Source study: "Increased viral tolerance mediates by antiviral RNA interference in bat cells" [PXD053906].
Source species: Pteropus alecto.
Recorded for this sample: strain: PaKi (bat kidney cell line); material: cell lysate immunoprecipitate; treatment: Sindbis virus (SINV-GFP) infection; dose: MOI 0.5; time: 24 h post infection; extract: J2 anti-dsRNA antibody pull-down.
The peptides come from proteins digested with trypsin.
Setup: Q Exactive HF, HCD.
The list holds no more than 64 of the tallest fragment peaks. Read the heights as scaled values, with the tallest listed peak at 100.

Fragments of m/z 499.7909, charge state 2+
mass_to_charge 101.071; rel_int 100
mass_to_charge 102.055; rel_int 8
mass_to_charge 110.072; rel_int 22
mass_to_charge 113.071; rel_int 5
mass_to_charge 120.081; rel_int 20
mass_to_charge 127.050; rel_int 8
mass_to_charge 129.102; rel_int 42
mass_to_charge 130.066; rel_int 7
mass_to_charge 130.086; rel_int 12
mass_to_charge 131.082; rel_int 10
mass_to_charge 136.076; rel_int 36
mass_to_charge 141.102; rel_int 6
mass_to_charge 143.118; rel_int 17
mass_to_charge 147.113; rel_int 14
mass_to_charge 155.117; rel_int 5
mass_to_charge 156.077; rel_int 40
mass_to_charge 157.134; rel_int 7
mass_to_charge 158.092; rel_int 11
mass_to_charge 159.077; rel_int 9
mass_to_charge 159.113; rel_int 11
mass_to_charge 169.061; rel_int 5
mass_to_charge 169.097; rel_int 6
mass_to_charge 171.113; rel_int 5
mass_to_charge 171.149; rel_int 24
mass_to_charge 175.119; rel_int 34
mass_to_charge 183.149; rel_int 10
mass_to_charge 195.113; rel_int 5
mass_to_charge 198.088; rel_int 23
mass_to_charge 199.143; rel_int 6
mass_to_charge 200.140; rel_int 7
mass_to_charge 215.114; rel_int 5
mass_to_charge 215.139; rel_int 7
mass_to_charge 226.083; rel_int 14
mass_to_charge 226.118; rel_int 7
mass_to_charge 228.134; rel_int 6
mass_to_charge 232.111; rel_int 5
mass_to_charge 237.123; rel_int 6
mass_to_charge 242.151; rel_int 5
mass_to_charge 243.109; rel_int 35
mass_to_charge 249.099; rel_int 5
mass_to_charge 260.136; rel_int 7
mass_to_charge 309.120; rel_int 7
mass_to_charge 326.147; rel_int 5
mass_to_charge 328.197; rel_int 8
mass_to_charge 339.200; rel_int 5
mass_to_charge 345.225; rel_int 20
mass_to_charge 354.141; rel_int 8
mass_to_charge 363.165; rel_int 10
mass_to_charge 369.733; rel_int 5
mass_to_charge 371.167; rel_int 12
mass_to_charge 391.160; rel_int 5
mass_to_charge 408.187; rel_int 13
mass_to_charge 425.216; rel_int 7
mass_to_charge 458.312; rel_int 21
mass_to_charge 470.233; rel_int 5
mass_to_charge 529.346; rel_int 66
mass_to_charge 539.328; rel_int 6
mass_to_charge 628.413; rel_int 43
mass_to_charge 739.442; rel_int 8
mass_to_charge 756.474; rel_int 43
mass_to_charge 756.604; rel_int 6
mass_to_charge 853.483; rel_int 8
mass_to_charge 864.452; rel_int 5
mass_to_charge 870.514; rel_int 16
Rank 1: [Carbamidomethyl]-ANQVAIGIR - 0.75; or something unlisted - 0.25
Peaks accounted for: 175.119 y1, 345.225 y3, 458.312 y4, 529.346 y5, 628.413 y6, 756.474 y7, 870.514 y8, 243.109 b2, 371.167 b3, 470.233 b4, 158.092 y1-NH3, 328.197 y3-NH3, 739.442 y7-NH3, 853.483 y8-NH3, 226.083 b2-NH3, 354.141 b3-NH3, 101.071 a1, 215.114 a2, 143.118 VA-CO internal, 171.113 VA internal, 200.140 QV-CO internal, 228.134 QV internal, 242.151 AIG internal